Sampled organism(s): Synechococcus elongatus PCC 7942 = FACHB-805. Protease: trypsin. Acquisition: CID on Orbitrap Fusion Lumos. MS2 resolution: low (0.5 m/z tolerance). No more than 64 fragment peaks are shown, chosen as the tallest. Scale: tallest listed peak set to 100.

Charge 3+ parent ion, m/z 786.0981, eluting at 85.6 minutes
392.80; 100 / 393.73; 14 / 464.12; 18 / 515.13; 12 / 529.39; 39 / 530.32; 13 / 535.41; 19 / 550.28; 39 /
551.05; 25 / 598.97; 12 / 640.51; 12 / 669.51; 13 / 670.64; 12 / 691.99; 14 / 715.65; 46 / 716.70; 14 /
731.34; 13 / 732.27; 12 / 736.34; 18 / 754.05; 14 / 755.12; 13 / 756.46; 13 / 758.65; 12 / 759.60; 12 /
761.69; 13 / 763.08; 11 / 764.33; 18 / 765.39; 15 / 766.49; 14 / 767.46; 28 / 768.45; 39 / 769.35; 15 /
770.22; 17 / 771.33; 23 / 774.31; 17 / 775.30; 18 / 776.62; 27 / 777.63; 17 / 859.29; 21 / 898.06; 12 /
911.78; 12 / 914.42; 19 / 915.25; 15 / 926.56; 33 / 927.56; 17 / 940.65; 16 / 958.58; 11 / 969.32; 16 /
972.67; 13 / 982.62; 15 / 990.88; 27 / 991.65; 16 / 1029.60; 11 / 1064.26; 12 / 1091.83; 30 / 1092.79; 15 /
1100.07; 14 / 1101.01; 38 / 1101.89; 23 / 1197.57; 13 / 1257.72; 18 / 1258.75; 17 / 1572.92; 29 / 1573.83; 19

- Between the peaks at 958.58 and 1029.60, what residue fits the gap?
  A gap of 71.02 fits alanine (A), residue mass 71.04.

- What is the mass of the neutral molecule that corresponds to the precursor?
  Taking the proton mass 1.00728 off the m/z and then multiplying by 3 gives 2355.272 Da.

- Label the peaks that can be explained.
  392.80 y_7++, 529.39 y_5, 530.32 y_5 M+1, 535.41 b_3, 550.28 y_10++, 598.97 y_11-H2O++, 731.34 b_5, 767.46 y_7-NH3, 911.78 y_17++, 914.42 b_15++, 958.58 b_7, 990.88 y_19++, 1029.60 b_8, 1091.83 b_19++, 1257.72 b_10, 1258.75 b_10 M+1, 1572.92 b_13, 1573.83 b_13 M+1

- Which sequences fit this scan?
  [TMT6plex]-FTGPVQVAIDLSDVRPAGER (secure, 99%)

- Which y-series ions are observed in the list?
  y5, y7, y10, y17 and y19.

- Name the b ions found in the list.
  b3, b5, b7, b8, b10, b13, b15 and b19.